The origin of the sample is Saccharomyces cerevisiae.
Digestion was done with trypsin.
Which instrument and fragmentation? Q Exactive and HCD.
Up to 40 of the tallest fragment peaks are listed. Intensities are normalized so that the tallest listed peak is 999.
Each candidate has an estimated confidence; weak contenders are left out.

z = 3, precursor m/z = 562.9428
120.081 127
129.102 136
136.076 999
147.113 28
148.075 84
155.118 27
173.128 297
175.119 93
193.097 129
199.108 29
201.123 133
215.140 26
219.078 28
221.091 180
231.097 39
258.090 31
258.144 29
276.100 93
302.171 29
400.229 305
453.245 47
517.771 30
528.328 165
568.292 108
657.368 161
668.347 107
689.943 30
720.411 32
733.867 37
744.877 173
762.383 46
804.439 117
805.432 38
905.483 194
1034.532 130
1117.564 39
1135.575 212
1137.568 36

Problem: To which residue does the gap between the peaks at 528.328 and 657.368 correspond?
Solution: The match is glutamate (E): gap 129.040, residue mass 129.043.

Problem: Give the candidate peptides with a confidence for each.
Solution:
* YGMSITETFEKPQR, probability 0.99

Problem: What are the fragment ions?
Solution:
| m/z | ion |
|---|---|
| 120.081 | imm F |
| 136.076 | imm Y |
| 173.128 | int. SI-CO |
| 175.119 | y(1)+ |
| 193.097 | a(2)+ |
| 201.123 | int. SI |
| 215.140 | int. IT |
| 219.078 | int. MS |
| 221.091 | b(2)+ |
| 231.097 | int. TE |
| 258.090 | int. GMS-H2O |
| 258.144 | int. EK |
| 276.100 | int. GMS |
| 302.171 | int. SIT |
| 400.229 | y(3)+ |
| 453.245 | y(7)++ |
| 517.771 | y(8)++ |
| 528.328 | y(4)+ |
| 568.292 | y(9)++ |
| 657.368 | y(5)+ |
| 668.347 | y(11)++ |
| 733.867 | y(12)++ |
| 762.383 | y(13)++ |
| 804.439 | y(6)+ |
| 905.483 | y(7)+ |
| 1034.532 | y(8)+ |
| 1117.564 | y(9)-H2O+ |
| 1135.575 | y(9)+ |

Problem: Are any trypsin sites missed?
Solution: None.

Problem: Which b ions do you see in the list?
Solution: b2.

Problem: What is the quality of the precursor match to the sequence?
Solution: theoretical_mz=562.9434; error=-1.0 ppm.

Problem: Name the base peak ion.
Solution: What appears at m/z 136.076 is imm Y, namely the immonium ion of tyrosine.